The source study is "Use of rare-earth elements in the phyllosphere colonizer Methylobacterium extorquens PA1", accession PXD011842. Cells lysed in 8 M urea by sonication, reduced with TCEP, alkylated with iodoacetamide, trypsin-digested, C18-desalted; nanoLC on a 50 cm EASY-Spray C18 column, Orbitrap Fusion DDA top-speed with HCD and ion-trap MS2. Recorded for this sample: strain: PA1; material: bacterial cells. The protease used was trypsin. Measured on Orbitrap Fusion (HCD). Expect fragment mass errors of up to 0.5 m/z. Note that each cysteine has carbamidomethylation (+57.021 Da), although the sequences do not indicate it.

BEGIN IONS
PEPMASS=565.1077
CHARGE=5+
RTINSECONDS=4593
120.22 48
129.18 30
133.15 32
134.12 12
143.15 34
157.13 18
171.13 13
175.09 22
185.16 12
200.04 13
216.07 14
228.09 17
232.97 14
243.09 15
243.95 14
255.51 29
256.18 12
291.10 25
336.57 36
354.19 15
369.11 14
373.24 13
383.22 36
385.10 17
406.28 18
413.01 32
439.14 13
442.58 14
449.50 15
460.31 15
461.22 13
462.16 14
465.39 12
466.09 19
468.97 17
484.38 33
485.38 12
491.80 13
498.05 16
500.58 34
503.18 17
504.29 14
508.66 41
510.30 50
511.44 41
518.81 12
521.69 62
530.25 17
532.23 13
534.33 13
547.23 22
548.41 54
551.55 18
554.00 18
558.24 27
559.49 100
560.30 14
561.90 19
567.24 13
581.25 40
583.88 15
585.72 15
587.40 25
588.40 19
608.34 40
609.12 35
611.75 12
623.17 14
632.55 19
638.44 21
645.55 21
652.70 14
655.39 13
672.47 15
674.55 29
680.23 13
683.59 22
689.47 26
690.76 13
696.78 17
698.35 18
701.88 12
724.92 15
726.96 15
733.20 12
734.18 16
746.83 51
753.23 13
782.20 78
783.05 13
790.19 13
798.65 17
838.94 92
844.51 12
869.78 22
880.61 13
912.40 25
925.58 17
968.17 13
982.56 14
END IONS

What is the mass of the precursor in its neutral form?
Applying (m/z − 1.00728) × 5 yields 2820.502 Da.

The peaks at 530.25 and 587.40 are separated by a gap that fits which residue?
That is a gap of 57.15, so it matches glycine (G) (residue mass 57.02).

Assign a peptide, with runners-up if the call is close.
GASKGEGLGNQFLANIREVDAIAHVVR (confidence 99%)

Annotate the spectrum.
ion	m/z
y1+	175.09
y3+	373.24
y4+	510.30
y5+	581.25
y8+	880.61
y13++	746.83
y14++	782.20
y14+++	521.69
y15++	838.94
y15+++	559.49
y16+++	608.34
b2+	129.18
b3+	216.07
b6+	530.25
b7+	587.40
b11++	500.58
y1-H2O+	157.13
b5-H2O+ or y7++	383.22
F immonium	120.22